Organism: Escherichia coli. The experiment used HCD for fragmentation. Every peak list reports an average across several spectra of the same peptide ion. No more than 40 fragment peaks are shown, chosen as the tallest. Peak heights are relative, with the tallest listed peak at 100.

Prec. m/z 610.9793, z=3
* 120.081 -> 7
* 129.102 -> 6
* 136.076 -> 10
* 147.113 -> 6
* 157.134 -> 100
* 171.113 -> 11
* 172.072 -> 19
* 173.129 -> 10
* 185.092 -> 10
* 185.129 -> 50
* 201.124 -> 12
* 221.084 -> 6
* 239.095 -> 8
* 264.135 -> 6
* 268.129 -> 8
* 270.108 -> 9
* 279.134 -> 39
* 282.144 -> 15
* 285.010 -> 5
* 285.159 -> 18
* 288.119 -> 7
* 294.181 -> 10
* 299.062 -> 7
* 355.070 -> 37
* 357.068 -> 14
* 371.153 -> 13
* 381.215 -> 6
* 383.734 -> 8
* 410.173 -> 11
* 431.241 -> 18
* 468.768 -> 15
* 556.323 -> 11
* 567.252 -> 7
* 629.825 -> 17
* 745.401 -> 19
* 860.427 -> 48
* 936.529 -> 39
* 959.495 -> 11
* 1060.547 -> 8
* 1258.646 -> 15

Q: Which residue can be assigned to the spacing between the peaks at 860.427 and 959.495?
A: Difference 99.068, in line with valine (V) (residue mass 99.068).

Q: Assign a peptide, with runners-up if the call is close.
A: ALADTTPTTVN(deam)GGTVHFK, secure, 99%

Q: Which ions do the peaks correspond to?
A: 147.113 is y1, 294.181 is y2, 431.241 is y3, 745.401 is y7, 860.427 is y8, 959.495 is y9, 1060.547 is y10, 1258.646 is y12, 629.825 is y12(2+), 185.129 is b2, 129.102 is y1-H2O, 157.134 is a2, 173.129 is internal-TV-CO, 201.124 is internal-TV, 270.108 is internal-ADT-H2O, 288.119 is internal-ADT, 120.081 is immonium F

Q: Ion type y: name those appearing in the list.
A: y1, y2, y3, y7, y8, y9, y10 and y12.

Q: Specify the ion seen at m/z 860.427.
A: The peak at m/z 860.427 is the ion y8, which here means the last 8 residues (NGGTVHFK), charge 1+.

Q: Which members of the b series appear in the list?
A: b2.